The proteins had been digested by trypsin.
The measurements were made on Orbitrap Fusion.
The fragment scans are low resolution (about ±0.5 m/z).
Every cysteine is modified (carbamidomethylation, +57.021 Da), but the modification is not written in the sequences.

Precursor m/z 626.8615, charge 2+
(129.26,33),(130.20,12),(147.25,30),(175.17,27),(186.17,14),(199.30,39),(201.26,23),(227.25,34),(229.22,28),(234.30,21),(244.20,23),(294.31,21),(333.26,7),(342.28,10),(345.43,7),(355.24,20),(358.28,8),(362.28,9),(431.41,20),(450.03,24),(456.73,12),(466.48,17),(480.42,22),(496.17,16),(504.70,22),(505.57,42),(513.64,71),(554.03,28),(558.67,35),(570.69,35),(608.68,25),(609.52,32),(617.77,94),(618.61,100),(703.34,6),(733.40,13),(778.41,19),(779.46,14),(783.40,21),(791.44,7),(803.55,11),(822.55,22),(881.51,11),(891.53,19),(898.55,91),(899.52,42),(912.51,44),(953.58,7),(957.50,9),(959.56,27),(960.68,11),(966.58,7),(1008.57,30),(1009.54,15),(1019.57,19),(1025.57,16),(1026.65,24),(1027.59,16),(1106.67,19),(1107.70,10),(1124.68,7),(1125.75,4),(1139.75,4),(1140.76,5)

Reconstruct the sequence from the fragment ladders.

Precursor m/z = 626.8615, charge = 2+, neutral mass = 1251.708 Da.

y series, C-terminal residue first, counted from water plus a proton (19.018):
y1 147.25: +128.23 = K/Q
y2 294.31: +147.06 = F
y3 431.41: +137.10 = H
y(n) 898.55: +467.14 = an unassigned stretch
y(n) 1026.65: +128.10 = K/Q
y(n) 1139.75: +113.10 = L/I
From the final y ion to the whole peptide (MH+): 112.97 = L/I

b ions read from the N-terminal end; the starting point is a proton (1.007):
b2 227.25: +226.24 = possibly E + P, or L/I + L/I (order not shown)
b3 355.24: +127.99 = K/Q
b(n) 822.55: +467.31 = an unassigned stretch
b(n) 959.56: +137.01 = H
b(n) 1106.67: +147.11 = F
Subtract the last b ion from the whole peptide (MH+, less water): 128.04 = K/Q

These steps get as far as LL(K/Q){467.31}HF(K/Q), leaving the gaps open. I and L are not distinguished.

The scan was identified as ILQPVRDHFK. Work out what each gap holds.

467.31: PVRD, 467.249 by calculation
The whole peptide comes to 1251.709 Da, against 1251.708 measured.

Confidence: 0.99
What each peak is: 129.26 is y1-H2O, 147.25 is y1, 199.30 is a2, 227.25 is b2, 294.31 is y2, 345.43 is b6-H2O++, 355.24 is b3, 431.41 is y3, 450.03 is y7++, 480.42 is b8++, 554.03 is b9++, 570.69 is y9++, 617.77 is prec-H2O++, 822.55 is b7, 881.51 is y7-NH3, 898.55 is y7, 899.52 is y7 13C, 959.56 is b8, 960.68 is b8 13C, 1026.65 is y8, 1027.59 is y8 13C, 1106.67 is b9, 1107.70 is b9 13C, 1139.75 is y9